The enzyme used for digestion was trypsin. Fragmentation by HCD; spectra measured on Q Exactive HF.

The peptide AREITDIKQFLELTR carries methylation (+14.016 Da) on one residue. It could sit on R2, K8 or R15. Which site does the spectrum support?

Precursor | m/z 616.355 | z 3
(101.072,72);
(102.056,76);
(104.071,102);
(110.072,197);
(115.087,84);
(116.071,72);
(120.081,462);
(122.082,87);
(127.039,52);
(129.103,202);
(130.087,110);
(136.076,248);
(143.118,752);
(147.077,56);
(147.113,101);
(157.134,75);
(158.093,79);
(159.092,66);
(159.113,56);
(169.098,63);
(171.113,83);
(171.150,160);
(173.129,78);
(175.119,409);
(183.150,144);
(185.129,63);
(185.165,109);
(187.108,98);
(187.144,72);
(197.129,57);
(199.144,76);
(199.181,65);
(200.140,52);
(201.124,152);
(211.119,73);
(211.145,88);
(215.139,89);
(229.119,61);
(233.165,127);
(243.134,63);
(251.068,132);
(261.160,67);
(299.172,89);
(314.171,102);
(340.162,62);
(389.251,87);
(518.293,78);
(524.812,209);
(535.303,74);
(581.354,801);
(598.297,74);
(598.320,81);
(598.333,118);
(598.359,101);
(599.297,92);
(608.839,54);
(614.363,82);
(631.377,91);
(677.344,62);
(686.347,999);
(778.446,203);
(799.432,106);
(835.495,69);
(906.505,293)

Placement on K8 fits y8(2+) at 524.812, y9(2+) at 581.354 and b6 at 686.347; placement on R2 does not. Judged by y1 at 175.119, y6 at 778.446 and y7 at 906.505, the fit is to K8 and not to R15. The location is K8: AREITDIK[+14.0157]QFLELTR.

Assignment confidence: high
Explained peaks: [(101.072, "imm(Q)"), (102.056, "imm(E)"), (120.081, "imm(F)"), (158.093, "y1-17"), (175.119, "y1"), (187.144, "int. IT-28"), (197.129, "int. IT-18"), (201.124, "int. DI-28"), (211.119, "b2-17"), (215.139, "int. IT"), (229.119, "int. DI"), (233.165, "int. FL-28"), (243.134, "int. EI"), (261.160, "int. FL"), (340.162, "b3-17"), (389.251, "y3"), (518.293, "y4"), (524.812, "y8(2+)"), (535.303, "b9(2+)"), (581.354, "y9(2+)"), (608.839, "b10(2+)"), (631.377, "y5"), (686.347, "b6"), (778.446, "y6"), (799.432, "b7"), (906.505, "y7")]